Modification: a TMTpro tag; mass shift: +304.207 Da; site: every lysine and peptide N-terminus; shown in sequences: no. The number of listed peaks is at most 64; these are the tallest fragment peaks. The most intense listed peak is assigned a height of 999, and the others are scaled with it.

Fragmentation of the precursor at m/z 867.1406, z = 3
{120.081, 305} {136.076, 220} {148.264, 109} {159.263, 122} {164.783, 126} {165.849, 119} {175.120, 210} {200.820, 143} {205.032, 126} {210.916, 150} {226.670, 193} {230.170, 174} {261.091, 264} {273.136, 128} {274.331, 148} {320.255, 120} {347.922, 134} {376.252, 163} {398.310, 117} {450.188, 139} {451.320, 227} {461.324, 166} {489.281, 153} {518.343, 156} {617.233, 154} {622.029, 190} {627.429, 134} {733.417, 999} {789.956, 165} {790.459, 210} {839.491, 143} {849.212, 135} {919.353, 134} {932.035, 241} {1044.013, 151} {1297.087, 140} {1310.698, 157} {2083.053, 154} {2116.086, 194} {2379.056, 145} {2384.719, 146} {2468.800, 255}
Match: ALKNNSNDIVNAIMELTM 90%
Calculated mass: 2598.4006 Da
Error: -0.3 ppm
Explained intensity: 29%
Bonds covered: 7 of 17
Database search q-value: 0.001
Protein match: Nascent polypeptide-associated complex subunit alpha (NACA, Q13765)
Organism: Homo sapiens
Precursor neutral mass: 2598.400 Da
Peak assignments: 733.417 -> b8^2, 932.035 -> b12^2, 790.459 -> b9^2 13C, 461.324 -> b3^2, 789.956 -> b9^2, 376.252 -> b1, 518.343 -> b4^2, 839.491 -> b10^2

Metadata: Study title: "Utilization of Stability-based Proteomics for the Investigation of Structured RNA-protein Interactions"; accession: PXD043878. The sample was sourced from Homo sapiens. Sample details: strain: LNCaP; material: nuclear lysate. Peptides were generated by digestion with trypsin. Note that the data were acquired on Orbitrap Exploris 480 with HCD fragmentation.